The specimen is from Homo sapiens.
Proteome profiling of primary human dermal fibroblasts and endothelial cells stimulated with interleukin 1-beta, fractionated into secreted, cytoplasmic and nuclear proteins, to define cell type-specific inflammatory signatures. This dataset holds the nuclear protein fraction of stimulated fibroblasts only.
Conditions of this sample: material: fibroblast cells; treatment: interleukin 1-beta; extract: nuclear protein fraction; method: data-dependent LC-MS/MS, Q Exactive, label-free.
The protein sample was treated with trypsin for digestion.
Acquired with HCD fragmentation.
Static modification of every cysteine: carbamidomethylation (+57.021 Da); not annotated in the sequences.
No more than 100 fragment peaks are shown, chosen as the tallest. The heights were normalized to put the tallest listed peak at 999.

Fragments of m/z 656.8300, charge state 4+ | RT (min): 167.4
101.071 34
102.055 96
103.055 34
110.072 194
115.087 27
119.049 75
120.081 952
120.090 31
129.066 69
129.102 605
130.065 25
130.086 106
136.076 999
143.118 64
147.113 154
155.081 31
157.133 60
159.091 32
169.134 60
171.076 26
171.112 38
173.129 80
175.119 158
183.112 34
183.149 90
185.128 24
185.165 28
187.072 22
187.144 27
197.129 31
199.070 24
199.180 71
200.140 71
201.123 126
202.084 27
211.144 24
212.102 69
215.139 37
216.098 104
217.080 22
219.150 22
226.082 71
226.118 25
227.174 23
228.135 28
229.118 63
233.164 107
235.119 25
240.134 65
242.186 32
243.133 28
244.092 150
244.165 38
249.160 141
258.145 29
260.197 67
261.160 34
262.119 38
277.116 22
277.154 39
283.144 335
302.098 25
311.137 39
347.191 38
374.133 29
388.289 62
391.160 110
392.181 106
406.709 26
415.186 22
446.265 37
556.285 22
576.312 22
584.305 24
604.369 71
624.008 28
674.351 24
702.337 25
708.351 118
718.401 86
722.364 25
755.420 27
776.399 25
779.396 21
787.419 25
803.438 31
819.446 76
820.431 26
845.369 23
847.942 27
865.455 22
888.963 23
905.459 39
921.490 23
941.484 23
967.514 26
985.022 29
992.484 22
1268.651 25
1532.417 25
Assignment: YFNEFLDGELKSDVFTNSEKIK picked at isotope +1, 0.90
Elemental formula: C120H179N27O39; Explained intensity: 51%; Bonds covered: 9 of 21; Residues the ladder does not order: Y1-F2, N3-L6, G8-F15, S18-E19
What each peak is:
147.113 → y1
260.197 → y2
388.289 → y3
604.369 → y5
718.401 → y6
819.446 → y7
847.942 → y15++
905.459 → y16++
311.137 → b2
129.102 → y1-H2O
130.086 → y1-NH3
242.186 → y2-H2O
283.144 → a2
302.098 → int DGE
391.160 → int FNE
102.055 → imm E
120.081 → imm F
136.076 → imm Y